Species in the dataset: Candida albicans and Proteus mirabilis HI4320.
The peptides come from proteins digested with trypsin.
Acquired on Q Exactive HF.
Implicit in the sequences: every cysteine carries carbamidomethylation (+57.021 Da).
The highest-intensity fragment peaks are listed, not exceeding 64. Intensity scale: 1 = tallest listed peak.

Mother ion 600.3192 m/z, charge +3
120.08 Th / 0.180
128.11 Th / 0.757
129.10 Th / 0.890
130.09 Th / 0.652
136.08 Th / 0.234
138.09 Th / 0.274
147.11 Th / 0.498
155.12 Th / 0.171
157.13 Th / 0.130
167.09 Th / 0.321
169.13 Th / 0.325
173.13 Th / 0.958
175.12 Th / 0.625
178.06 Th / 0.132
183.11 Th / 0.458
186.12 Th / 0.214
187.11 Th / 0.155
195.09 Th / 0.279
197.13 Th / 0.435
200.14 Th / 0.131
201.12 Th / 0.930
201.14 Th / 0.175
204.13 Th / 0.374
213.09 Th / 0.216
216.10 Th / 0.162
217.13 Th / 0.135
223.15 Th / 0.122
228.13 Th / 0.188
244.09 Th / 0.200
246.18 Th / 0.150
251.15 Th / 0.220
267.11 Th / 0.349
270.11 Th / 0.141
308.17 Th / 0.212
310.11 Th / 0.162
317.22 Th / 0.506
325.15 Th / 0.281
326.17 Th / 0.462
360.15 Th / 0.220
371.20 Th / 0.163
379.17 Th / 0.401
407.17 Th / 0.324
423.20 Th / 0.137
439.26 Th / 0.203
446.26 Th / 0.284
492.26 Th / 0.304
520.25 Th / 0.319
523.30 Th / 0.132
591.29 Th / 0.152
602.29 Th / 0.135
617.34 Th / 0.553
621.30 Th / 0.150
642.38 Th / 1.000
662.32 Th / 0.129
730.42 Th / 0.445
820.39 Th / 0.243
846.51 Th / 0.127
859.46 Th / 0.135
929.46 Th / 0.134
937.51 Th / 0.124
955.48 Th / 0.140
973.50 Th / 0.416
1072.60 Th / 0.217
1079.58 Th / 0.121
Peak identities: y1-H2O+ at 129.10 | y1-NH3+ at 130.09 | y1+ at 147.11 | a2+ at 173.13 | b2-H2O+ at 183.11 | y2-H2O+ at 186.12 | y2-NH3+ at 187.11 | b2+ at 201.12 | y2+ at 204.13 | int PDG at 270.11 | int GHL at 308.17 | int DGH at 310.11 | y3+ at 317.22 | int PVE at 326.17 | int PDGH at 407.17 | int PVEL at 439.26 | y4+ at 446.26 | int PDGHL at 520.25 | int PDGHLA at 591.29 | y6+ at 642.38 | y9+ at 937.51 | y11+ at 1079.58
Matches:
1. VTPDGHLAATGHPVELGK - strong
Chemical formula: C79H127N23O25; Precursor mass error: -0.9 ppm; Share of listed intensity explained: 47%; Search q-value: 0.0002; Protein's organism: Proteus mirabilis; Residues the ladder does not order: V1-T2, P3-L7, T10-H12, P13-V14